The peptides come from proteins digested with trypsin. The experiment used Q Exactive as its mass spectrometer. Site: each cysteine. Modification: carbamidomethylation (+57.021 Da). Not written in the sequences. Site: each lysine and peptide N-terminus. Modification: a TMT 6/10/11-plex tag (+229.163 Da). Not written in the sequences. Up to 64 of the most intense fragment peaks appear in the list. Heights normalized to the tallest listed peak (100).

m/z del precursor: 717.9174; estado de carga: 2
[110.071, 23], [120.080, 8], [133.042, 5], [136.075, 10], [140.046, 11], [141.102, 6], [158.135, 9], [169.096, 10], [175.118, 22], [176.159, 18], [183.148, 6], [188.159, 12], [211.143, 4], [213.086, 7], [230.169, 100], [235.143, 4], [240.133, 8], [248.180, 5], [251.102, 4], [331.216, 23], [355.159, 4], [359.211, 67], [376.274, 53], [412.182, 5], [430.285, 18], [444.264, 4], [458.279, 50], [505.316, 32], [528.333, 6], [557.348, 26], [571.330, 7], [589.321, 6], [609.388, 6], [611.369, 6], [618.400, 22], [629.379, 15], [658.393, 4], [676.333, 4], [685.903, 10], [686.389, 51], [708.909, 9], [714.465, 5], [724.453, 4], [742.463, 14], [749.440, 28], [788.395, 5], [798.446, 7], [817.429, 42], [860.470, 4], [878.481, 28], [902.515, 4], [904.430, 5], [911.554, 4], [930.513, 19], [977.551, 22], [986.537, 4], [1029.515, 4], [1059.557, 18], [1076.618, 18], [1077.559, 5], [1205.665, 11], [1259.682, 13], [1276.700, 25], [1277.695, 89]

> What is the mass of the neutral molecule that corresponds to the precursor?
It is 1433.820 Da, since (m/z − 1.00728) × 2 gives that value.

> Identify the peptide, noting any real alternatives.
EVVEMIEK
P(correct): 0.99

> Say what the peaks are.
{"y1": 376.274, "y2": 505.316, "y3": 618.400, "y4": 749.440, "y5": 878.481, "y6": 977.551, "y7": 1076.618, "b1": 359.211, "b2": 458.279, "b3": 557.348, "b4": 686.389, "b5": 817.429, "b6": 930.513, "b7": 1059.557, "y5-H2O": 860.470, "a1": 331.216, "a2": 430.285, "a4": 658.393, "a6": 902.515, "parent-H2O++": 708.909, "whole tag": 230.169}

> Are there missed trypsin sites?
None.

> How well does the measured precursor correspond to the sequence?
The theoretical m/z is 717.9176, which gives an error of -0.2 ppm.